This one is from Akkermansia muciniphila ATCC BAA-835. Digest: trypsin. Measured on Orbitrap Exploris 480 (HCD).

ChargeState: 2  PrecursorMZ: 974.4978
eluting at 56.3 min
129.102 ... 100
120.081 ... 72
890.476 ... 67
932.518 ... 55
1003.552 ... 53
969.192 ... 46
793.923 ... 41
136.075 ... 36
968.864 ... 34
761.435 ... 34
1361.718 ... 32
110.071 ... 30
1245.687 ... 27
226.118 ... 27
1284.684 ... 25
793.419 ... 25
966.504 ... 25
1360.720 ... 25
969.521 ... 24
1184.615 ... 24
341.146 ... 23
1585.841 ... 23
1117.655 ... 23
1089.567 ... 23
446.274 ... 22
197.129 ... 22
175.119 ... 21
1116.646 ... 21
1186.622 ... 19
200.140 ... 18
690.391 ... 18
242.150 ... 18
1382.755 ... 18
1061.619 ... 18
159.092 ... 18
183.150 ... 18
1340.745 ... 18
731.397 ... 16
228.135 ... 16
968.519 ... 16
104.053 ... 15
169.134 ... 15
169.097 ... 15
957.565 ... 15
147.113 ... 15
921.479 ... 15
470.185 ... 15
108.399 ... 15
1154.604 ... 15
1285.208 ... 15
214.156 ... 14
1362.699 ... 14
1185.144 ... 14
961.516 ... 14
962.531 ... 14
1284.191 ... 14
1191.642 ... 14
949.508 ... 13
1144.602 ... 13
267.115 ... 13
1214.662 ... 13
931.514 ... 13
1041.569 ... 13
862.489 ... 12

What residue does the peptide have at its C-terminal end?
That is arginine (R).

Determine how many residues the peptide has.
The peptide is 17 residues long.

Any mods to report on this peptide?
No modifications to list.

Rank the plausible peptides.
FTNPQDELIEAMISLAR (prob. 99%)

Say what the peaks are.
* 120.08 = immonium F
* 890.48 = y8
* 1003.55 = y9
* 793.92 = y14++ 13C
* 761.44 = y7
* 1361.72 = y12 13C
* 1245.69 = y11
* 793.42 = y14++
* 1360.72 = y12
* 341.15 = internal PQD
* 1585.84 = y14
* 1117.66 = y10 13C
* 446.27 = y4
* 175.12 = y1
* 1116.65 = y10
* 690.39 = y6
* 104.05 = immonium M
* 470.19 = internal PQDE

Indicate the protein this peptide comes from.
TPM domain-containing protein (Amuc_1023, B2UQW4), residues 203 to 219.

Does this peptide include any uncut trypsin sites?
None.